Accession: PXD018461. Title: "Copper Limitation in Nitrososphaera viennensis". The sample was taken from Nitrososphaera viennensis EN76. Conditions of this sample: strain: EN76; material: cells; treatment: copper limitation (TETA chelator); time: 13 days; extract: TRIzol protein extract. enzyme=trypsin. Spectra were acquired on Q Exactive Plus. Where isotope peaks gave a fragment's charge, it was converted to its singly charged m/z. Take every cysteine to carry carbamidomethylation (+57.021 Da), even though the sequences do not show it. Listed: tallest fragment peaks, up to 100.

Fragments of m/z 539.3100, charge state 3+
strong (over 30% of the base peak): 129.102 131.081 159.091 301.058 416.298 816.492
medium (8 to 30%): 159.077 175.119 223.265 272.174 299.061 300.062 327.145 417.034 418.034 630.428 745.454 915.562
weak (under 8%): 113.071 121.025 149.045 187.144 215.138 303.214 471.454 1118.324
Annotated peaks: immonium W = 159.091, y7 = 816.492, y3 = 416.298, a2 = 131.081, b2 = 159.077, y6 = 745.454, y1 = 175.119, b3-H2O = 327.145, y8 = 915.562, y5 = 630.428, internal TL = 215.138, y2 = 303.214, internal TL-CO = 187.144
Ranked matches:
  GTWLDKVADTLIKR, probability 0.99
Intensity explained: 56%; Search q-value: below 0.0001; Organism: Nitrososphaera viennensis; Observed mass: 1614.908 Da